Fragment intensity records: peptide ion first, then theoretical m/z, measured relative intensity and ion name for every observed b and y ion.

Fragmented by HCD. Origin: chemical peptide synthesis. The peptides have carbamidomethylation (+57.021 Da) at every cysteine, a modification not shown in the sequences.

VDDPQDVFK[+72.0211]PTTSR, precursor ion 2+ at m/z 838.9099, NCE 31
• 175.119	20% = y1
• 215.103	7% = b2
• 262.151	9% = y2
• 330.130	9% = b3
• 363.199	5% = y3
• 427.182	2% = b4
• 454.745	1% = y7²⁺
• 464.246	8% = y4
• 555.241	13% = b5
• 561.299	100% = y5
• 670.268	11% = b6
• 674.349	18% = y11²⁺
• 761.415	29% = y6
• 769.336	10% = b7
• 789.376	2% = y13²⁺
• 908.484	58% = y7
• 1007.552	16% = y8
• 1116.521	4% = b9
• 1122.579	40% = y9
• 1250.638	9% = y10
• 1347.690	9% = y11
• 1462.717	2% = y12
• 1502.701	1% = b13

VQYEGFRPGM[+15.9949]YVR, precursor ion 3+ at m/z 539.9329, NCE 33
• 175.119	25% = y1
• 228.134	44% = b2
• 437.251	3% = y3
• 447.734	4% = y7²⁺
• 521.269	5% = y8²⁺
• 549.779	35% = y9²⁺
• 577.262	2% = b5
• 614.301	28% = y10²⁺
• 695.832	100% = y11²⁺
• 738.360	16% = y6
• 759.862	25% = y12²⁺

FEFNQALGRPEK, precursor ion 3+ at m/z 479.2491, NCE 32
• 147.113	100% = y1
• 276.155	85% = y2
• 277.118	49% = b2
• 293.669	8% = y5²⁺
• 350.211	15% = y6²⁺
• 373.208	27% = y3
• 385.730	6% = y7²⁺
• 424.187	3% = b3
• 449.759	31% = y8²⁺
• 506.780	25% = y9²⁺
• 529.309	6% = y4
• 532.270	11% = b9²⁺
• 538.230	4% = b4
• 580.315	51% = y10²⁺
• 586.331	61% = y5
• 644.836	19% = y11²⁺
• 666.288	4% = b5
• 699.415	45% = y6
• 770.452	25% = y7
• 898.510	13% = y8

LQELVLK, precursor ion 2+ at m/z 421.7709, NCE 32
• 147.113	37% = y1
• 242.150	49% = b2
• 260.197	55% = y2
• 359.265	23% = y3
• 365.229	8% = y6²⁺
• 371.193	13% = b3
• 472.349	20% = y4
• 484.277	7% = b4
• 583.345	6% = b5
• 601.392	100% = y5
• 696.429	1% = b6
• 729.451	81% = y6

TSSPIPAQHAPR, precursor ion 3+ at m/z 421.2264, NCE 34
• 175.119	43% = y1
• 189.087	8% = b2
• 240.638	5% = y4²⁺
• 272.172	12% = y2
• 304.667	2% = y5²⁺
• 340.185	9% = y6²⁺
• 343.209	15% = y3
• 388.712	82% = y7²⁺
• 445.254	7% = y8²⁺
• 480.268	23% = y4
• 493.780	2% = y9²⁺
• 537.296	36% = y10²⁺
• 608.326	17% = y5
• 679.363	21% = y6
• 776.416	100% = y7
• 889.500	6% = y8